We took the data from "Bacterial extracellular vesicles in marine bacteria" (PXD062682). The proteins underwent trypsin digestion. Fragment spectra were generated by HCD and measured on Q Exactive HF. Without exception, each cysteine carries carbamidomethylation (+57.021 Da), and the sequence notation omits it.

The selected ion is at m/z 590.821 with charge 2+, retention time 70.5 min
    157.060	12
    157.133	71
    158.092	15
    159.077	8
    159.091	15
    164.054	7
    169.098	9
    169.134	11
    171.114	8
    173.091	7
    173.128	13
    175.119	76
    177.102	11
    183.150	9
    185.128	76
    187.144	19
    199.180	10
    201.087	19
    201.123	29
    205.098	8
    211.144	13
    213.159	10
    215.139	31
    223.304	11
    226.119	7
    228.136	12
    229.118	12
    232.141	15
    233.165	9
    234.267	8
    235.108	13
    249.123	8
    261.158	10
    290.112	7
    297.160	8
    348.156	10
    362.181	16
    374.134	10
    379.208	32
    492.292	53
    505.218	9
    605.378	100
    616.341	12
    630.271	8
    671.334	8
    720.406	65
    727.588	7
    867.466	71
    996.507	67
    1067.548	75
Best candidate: IAEFDILFGR
How sure: toss-up
Competing matches: IAEFDIIFGR, toss-up
Neutral mass: 1179.627 Da
What each peak is for the first candidate: 157.133: a2, 158.092: y1-NH3, 173.091: AE-CO internal, 175.119: y1, 177.102: FG-CO internal, 185.128: b2, 201.087: AE internal, 201.123: DI-CO internal, 205.098: FG internal, 229.118: DI internal, 232.141: y2, 233.165: LF-CO internal, 261.158: LF internal, 348.156: AEF internal, 362.181: y3-NH3, 379.208: y3, 492.292: y4, 605.378: y5, 671.334: b6-H2O, 720.406: y6, 867.466: y7, 996.507: y8, 1067.548: y9